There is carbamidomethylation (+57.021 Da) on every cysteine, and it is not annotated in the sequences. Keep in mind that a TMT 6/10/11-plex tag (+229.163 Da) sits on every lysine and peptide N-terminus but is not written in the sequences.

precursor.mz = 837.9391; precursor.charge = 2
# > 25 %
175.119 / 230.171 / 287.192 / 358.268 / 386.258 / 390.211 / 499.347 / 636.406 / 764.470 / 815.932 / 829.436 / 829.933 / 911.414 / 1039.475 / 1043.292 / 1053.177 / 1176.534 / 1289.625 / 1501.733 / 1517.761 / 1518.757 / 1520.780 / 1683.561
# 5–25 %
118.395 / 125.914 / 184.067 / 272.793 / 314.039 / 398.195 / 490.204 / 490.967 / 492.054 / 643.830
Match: GVLHQFSGTETNR (prob. 99%)
Modified residues: only the fixed ones
Calculated mass: 1673.8688 Da
Error: -3.1 ppm
Matched intensity: 64%
Protein match: Adenylate kinase 4, mitochondrial (Ak4, Q9WUR9)
Residues: 189-201
Order not fixed by the main ion series: F6-E10, T11-N12
Fragment annotation:
m/z 175.12: y(1)
m/z 230.17: tag ion
m/z 287.19: b(1)
m/z 358.27: a(2)
m/z 386.26: b(2)
m/z 390.21: y(3)
m/z 499.35: b(3)
m/z 636.41: b(4)
m/z 764.47: b(5)
m/z 829.44: precursor-NH3++
m/z 829.93: precursor-NH3++ 13C
m/z 911.41: y(8)
m/z 1039.48: y(9)
m/z 1176.53: y(10)
m/z 1289.63: y(11)

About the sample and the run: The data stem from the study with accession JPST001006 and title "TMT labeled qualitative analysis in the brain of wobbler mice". The sample comes from Mus musculus. The study compares brain proteomes of wobbler mice, a model of amyotrophic lateral sclerosis (ALS), with wild-type littermates. Samples were TMT-labelled, pooled and fractionated at high pH; each run is one fraction of the pooled mixture. Cleavage enzyme: trypsin. The experiment used Q Exactive as its mass spectrometer.